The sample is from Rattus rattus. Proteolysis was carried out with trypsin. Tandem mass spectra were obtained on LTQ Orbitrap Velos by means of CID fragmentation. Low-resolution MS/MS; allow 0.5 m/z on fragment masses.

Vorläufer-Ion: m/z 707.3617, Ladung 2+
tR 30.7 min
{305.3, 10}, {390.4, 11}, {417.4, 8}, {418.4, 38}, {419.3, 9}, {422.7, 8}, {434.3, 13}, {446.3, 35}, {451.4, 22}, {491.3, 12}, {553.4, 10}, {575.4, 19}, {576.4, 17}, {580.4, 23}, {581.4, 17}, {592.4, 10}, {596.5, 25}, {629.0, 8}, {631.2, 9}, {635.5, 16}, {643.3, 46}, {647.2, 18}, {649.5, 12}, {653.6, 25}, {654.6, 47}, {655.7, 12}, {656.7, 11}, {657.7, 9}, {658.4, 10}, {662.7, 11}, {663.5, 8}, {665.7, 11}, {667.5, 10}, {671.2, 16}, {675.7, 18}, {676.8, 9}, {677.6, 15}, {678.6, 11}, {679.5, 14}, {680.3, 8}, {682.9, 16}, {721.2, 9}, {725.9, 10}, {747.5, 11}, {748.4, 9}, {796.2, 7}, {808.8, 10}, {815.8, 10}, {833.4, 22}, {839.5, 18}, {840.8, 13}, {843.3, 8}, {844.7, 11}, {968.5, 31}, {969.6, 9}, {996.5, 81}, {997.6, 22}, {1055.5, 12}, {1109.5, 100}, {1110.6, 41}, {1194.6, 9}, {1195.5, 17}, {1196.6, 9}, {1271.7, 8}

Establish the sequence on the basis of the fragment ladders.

Since the precursor at m/z 707.3617 has charge 2+, its neutral mass is 1412.709 Da.

y series read C-terminus first; origin at water plus a proton (19.018):
y? 446.3: +427.3 = a gap, left open
y? 575.4: +129.1 = E
y? 833.4: +258.0 = a mass that would fit E + E
y? 996.5: +163.1 = Y
Last y -> MH+ (whole peptide): 417.2 = L/I with the terminal +304.21

We read the b series from the N-terminus, starting from a proton (1.007):
b1 418.4: +417.4 = L/I with the terminal +304.21
b2 581.4: +163.0 = Y
b4 839.5: +258.1 = a mass that would fit E + E
b5 968.5: +129.0 = E
b6 1055.5: +87.0 = S
What is left from the last b ion to MH+ less water: 340.2 = a gap, left open

Partial sequence: (itraq8)-LY[258.1]ES[340.2]. Mass does not tell L from I, so L stands for either.

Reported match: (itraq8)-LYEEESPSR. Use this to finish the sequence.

258.1: EE, 258.085 by calculation
340.2: PSR, 340.186 by calculation
The peptide's calculated mass is 1412.709 Da.

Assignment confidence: fairly high
Ions assigned: 446.3 = y4 | 575.4 = y5 | 833.4 = y7 | 417.4 = y7^2 | 996.5 = y8 | 418.4 = b1 | 581.4 = b2 | 839.5 = b4 | 968.5 = b5 | 1055.5 = b6 | 390.4 = a1 | 553.4 = a2 | 419.3 = b1 iso1 | 969.6 = b5 iso1 | 997.6 = y8 iso1